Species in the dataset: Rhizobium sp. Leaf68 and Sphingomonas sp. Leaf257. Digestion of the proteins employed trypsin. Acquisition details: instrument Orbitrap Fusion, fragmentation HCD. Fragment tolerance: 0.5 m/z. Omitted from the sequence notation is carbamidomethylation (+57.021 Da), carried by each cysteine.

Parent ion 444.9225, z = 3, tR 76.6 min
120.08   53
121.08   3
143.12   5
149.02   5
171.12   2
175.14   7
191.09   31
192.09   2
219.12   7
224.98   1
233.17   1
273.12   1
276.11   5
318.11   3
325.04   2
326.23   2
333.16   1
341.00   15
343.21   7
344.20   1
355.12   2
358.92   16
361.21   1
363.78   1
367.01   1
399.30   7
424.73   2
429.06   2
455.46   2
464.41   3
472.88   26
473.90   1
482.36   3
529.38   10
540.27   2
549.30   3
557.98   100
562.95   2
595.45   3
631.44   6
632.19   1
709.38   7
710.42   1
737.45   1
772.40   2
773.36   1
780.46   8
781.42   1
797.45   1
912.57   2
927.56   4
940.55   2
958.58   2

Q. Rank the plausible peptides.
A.
  AFGLFANLRPAR [99%]

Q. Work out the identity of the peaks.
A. 120.08 (imm(F)), 175.14 (y1), 191.09 (a2), 219.12 (b2), 276.11 (b3), 343.21 (y3), 399.30 (y7++), 472.88 (y8++), 482.36 (y4-NH3), 529.38 (y9++), 557.98 (y10++), 595.45 (y5-NH3), 631.44 (y11++), 709.38 (y6-NH3), 710.42 (y6-NH3 isotope), 780.46 (y7-NH3), 781.42 (y7-NH3 isotope), 927.56 (y8-NH3)

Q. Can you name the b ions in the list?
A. b2 and b3.